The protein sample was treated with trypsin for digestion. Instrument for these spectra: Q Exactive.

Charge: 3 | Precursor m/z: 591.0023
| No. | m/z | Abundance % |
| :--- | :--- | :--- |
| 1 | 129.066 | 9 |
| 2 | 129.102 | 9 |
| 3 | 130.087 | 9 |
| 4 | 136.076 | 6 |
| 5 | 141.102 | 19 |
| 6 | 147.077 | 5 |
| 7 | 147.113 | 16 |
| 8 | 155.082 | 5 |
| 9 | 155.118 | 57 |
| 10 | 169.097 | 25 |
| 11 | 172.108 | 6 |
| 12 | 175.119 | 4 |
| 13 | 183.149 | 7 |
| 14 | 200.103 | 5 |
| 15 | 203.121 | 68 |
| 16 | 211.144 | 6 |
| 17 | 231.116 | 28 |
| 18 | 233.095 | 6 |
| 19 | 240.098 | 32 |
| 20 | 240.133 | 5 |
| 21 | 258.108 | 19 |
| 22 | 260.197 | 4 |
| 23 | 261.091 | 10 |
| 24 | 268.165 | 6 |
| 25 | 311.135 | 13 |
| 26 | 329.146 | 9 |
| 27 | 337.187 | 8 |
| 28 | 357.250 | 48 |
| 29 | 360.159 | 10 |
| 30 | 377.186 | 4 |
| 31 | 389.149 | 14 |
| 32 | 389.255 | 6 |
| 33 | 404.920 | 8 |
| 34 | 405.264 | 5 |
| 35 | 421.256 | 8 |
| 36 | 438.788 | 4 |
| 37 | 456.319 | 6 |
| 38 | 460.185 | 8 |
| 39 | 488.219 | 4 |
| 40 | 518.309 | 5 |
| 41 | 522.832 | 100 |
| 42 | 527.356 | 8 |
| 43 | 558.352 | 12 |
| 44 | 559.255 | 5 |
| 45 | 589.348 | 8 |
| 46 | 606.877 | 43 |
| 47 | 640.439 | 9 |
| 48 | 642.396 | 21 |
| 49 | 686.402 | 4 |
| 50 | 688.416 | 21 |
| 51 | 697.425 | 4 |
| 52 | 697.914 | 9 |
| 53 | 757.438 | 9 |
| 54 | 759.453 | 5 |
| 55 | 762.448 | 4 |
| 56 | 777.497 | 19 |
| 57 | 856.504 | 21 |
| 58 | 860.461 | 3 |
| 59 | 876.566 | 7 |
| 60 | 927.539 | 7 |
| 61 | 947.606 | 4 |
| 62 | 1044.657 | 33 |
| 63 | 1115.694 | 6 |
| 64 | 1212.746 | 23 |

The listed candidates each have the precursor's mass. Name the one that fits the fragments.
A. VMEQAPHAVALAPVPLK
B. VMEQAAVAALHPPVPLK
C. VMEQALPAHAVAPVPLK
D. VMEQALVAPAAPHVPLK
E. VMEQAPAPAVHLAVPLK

E, peptide VMEQAPAPAVHLAVPLK. Matches (b and y ions) = 13 for A, 11 for B, 11 for C, 11 for D and 22 for E.

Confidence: firm
Fragment ions:
522.832: y10++
203.121: a2+
357.250: y3+
606.877: y12++
1044.657: y10+
240.098: int EQ-H2O
231.116: b2+
169.097: int AP
1212.746: y12+
642.396: y13++
141.102: int AP-CO
777.497: y7+
258.108: int EQ
147.113: y1+
389.149: int MEQ
311.135: int EQA-H2O
558.352: y11++
360.159: b3+
261.091: int ME
129.102: y1-H2O+
697.914: y14-NH3++
329.146: int EQA
130.087: y1-NH3+
640.439: y6+
589.348: int PAVHLA
460.185: int MEQA
527.356: y5+
337.187: int APAP
421.256: int AVHL
183.149: int PL-CO
876.566: y8+
211.144: int PL
456.319: y4+
389.255: y7++
1115.694: y11+
172.108: int QA-CO
268.165: int PAV
233.095: int ME-CO
240.133: int APA
200.103: int QA
559.255: b5+
518.309: int PAVHL
488.219: b4+
947.606: y9+
260.197: y2+
438.788: y8++